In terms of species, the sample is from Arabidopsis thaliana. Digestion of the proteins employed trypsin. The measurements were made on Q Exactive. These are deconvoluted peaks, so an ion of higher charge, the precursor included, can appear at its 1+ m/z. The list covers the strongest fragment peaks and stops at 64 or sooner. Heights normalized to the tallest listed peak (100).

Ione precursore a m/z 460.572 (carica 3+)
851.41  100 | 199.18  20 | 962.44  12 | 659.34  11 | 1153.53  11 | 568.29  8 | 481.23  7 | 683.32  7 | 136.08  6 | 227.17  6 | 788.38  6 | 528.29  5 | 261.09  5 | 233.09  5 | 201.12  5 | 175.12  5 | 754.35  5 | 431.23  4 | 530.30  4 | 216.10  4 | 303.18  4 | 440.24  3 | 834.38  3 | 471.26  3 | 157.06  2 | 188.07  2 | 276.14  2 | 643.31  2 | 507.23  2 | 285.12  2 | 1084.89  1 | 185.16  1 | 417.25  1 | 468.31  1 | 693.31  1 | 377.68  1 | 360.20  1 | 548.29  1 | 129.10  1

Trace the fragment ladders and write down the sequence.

At charge 3+, a precursor m/z of 460.572 gives a neutral mass of 1378.694 Da.

y ladder from the C-terminus, baseline water + proton = 19.018:
y1 175.12: +156.10 = R
y2 303.18: +128.06 = Q
y3 440.24: +137.06 = H
y4 568.29: +128.05 = Q
y5 683.32: +115.03 = D
y6 754.35: +71.03 = A
y7 851.41: +97.06 = P
y 1153.53: +302.12 = residues left unassigned
Mass difference, last y ion to MH+: 226.17 = possibly L/I + L/I

Sequence with mass gaps: {226.17}{302.12}PADQHQR.

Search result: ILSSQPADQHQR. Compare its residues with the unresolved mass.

The gap of 226.17 is IL, calculated 226.168.
The gap of 302.12 is SSQ, calculated 302.123.
Its calculated mass is 1378.695 Da, and the precursor gives 1378.694.

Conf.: confident, 99%
Fragment annotation: y1+ 175.12, a2+ 199.18, internal-LS 201.12, internal-SQ 216.10, b2+ 227.17, y4-NH3++ 276.14, y2+ 303.18, y6++ 377.68, y3+ 440.24, y8-H2O++ 481.23, y4+ 568.29, y5+ 683.32, y6+ 754.35, y7-NH3+ 834.38, y7+ 851.41, y8-NH3+ 962.44, y10+ 1153.53